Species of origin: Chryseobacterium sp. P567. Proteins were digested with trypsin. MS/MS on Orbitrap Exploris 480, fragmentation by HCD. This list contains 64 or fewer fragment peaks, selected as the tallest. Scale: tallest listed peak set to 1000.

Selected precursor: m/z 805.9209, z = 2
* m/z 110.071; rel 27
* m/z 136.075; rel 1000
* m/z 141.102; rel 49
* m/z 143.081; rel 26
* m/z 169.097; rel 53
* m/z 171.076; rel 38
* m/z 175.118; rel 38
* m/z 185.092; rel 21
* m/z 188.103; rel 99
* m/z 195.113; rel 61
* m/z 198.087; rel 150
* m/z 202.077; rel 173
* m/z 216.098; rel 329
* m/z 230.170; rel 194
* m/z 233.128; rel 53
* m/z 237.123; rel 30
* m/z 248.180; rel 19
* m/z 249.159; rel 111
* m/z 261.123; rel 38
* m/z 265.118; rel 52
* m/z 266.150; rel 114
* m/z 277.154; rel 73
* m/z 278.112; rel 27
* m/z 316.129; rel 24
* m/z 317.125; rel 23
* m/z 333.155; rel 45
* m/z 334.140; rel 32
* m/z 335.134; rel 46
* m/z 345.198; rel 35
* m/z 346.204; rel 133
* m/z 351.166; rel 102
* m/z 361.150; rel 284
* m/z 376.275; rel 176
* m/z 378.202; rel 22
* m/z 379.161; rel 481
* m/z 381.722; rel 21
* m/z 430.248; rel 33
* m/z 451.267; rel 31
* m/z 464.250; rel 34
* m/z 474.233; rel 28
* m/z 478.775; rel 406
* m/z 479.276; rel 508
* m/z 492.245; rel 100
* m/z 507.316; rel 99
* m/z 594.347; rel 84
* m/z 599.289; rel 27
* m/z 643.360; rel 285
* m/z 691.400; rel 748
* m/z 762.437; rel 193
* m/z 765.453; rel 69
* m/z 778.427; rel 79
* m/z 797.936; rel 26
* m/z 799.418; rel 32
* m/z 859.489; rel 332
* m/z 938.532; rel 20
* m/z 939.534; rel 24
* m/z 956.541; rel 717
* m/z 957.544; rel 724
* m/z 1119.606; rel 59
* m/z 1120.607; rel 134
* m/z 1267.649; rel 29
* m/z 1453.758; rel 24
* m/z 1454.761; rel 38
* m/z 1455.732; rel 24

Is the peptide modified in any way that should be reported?
Yes, report a TMT 6/10/11-plex tag on K12.

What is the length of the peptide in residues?
It has 12 residues.

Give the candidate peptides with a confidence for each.
NTYIYPPAPSMK(tmt)
Confidence: 90%
Close rivals: n/a

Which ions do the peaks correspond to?
- Imm-Y, 136.075
- y4, 691.400
- y7 M+1, 957.544
- y7, 956.541
- b3, 379.161
- y7 2+, 478.775
- y6, 859.489
- b2, 216.098
- b3-H2O, 361.150
- tag ion, 230.170
- y5, 762.437
- y1, 376.275
- b2-H2O, 198.087
- int. PPA, 266.150
- int. YI-CO, 249.159
- a3, 351.166
- b4, 492.245
- a2, 188.103
- y2, 507.316
- y3, 594.347
- int. YI, 277.154
- int. PP, 195.113
- y8, 1119.606
- int. YP-CO, 233.128
- int. PA, 169.097
- int. TY, 265.118
- int. PA-CO, 141.102
- int. YP, 261.123
- a4, 464.250
- y6 2+, 430.248
- int. TY-CO, 237.123
- b4-H2O, 474.233
- y7-H2O M+1, 939.534
- int. TYI, 378.202
- int. PS, 185.092
- y7-H2O, 938.532